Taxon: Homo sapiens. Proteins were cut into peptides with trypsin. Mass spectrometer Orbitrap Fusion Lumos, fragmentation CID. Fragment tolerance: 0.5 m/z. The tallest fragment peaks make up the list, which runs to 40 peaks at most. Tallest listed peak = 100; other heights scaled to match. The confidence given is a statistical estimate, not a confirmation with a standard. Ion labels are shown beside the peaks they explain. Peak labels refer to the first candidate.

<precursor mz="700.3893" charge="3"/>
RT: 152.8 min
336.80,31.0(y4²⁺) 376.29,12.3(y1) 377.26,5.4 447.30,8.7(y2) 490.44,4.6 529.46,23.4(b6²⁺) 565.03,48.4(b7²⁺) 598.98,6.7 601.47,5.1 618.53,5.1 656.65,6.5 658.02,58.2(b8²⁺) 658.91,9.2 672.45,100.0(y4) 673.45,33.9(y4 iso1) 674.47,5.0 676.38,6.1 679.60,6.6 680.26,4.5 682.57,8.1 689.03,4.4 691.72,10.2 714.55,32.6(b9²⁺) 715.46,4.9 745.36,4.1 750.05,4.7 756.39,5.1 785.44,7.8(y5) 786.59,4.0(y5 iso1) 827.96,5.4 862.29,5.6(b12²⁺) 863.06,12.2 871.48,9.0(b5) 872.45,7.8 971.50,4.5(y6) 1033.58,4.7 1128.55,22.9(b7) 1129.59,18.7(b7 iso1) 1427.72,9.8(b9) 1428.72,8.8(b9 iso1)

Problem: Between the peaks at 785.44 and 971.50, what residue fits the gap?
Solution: Spacing 186.06 -> tryptophan (W), residue mass 186.08.

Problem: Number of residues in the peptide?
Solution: Residue count: 13.

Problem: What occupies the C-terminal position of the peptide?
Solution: Lysine, written K.

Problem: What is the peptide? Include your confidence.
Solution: [+229.1629]-AYPFYWAWLPQAK[+229.1629] (prob. 99%)

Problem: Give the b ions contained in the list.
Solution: b5, b6, b7, b8, b9 and b12.

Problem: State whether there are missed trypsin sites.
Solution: Missed sites: 0.

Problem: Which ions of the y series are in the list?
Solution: y1, y2, y4, y5 and y6.